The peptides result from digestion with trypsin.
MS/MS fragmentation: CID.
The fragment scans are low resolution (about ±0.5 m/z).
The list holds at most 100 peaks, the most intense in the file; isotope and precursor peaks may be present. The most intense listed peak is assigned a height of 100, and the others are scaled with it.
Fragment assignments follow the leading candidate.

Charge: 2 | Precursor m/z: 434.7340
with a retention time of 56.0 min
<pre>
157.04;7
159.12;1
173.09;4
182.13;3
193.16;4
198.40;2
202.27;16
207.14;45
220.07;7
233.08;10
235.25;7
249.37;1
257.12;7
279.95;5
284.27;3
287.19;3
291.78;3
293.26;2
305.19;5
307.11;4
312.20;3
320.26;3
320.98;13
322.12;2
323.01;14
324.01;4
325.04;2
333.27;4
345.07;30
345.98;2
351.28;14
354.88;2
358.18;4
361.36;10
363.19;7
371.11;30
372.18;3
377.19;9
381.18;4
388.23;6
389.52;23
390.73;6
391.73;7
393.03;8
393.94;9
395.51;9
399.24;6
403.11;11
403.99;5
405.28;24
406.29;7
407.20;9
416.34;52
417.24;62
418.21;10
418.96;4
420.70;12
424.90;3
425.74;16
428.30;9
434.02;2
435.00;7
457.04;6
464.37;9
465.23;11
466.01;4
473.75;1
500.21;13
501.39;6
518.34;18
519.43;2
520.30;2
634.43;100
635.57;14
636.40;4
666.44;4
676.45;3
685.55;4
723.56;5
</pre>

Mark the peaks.
207.14 a2, 235.25 b2, 333.27 y3-H2O, 351.28 y3, 405.28 b4, 406.29 b4 isotope, 425.74 parent-H2O++, 464.37 y4, 518.34 b5, 519.43 b5 isotope, 634.43 y6, 635.57 y6 isotope

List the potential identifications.
SFGLLGM[Oxidation]K
Confidence: 95%

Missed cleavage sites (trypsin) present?
Missed sites: 0.